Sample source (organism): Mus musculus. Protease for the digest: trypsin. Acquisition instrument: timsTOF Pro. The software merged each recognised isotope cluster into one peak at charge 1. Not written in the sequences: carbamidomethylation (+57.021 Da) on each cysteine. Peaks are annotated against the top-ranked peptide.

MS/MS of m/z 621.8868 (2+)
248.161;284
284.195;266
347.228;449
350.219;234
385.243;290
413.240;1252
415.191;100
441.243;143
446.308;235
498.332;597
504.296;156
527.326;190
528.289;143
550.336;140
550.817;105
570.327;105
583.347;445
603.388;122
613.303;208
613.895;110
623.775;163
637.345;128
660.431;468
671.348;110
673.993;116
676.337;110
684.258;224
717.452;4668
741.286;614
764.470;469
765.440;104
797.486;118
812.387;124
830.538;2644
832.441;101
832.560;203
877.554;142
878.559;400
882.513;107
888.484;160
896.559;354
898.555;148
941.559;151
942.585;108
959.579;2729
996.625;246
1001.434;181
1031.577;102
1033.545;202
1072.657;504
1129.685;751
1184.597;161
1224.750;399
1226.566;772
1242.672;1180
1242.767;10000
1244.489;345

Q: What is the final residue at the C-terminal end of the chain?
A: The residue is lysine (K).

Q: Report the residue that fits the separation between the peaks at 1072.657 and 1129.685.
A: Observed 57.028, residue mass 57.021, matched to glycine (G).

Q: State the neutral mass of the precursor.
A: 1241.759 Da, found by subtracting 1.00728 from the m/z and multiplying the difference by 2.

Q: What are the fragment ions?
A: y_2 at 248.161 | b_3 at 284.195 | y_3 at 347.228 | a_4 at 385.243 | b_4 at 413.240 | b_6 at 583.347 | y_5 at 660.431 | y_6 at 717.452 | b_7 at 797.486 | y_7 at 830.538 | y_8 at 959.579 | y_9 at 1072.657 | y_10 at 1129.685 | precursor at 1242.767

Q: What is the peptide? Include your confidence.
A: LGLELGK(+86.04)VVTK
Est. probability: 0.90
Competing matches: none in contention

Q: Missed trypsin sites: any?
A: Missed cleavages: none.

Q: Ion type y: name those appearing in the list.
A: y2, y3, y5, y6, y7, y8, y9 and y10.